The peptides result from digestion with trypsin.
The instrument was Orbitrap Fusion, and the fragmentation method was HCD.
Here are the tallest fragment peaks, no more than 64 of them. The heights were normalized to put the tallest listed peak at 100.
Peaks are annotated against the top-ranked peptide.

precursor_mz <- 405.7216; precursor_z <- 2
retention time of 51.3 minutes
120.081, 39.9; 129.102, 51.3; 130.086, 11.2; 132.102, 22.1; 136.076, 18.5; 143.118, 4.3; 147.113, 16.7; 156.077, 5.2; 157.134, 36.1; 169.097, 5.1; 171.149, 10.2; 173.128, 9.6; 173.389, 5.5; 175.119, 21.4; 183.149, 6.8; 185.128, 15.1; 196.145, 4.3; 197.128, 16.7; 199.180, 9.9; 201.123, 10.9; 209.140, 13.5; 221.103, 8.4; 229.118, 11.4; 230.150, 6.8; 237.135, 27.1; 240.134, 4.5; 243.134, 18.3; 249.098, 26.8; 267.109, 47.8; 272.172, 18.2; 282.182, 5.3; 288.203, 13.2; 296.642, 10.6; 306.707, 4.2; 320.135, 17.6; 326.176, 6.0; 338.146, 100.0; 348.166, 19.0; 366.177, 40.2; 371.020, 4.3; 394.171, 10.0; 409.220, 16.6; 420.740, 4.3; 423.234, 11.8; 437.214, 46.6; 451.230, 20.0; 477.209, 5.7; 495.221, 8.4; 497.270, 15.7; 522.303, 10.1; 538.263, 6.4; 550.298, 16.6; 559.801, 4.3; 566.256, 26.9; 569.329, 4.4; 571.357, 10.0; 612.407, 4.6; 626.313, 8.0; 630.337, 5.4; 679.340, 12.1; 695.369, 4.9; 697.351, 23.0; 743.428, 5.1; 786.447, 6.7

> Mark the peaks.
132.102 -> y1 +L, 497.270 -> y4 +HVE, 626.313 -> y5 +E, 697.351 -> y6 +A, 185.128 -> b2 +LA, 451.230 -> b4 +EH, 550.298 -> b5 +V, 679.340 -> b6 +E, 243.134 -> y2-H2O, 240.134 -> y4-H2O(2+), 157.134 -> a2, 423.234 -> a4, 522.303 -> a5

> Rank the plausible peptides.
1. LAEHVEL [almost certain, 99%]

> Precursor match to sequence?
m/z (calc) = 405.7214; error = +0.4 ppm.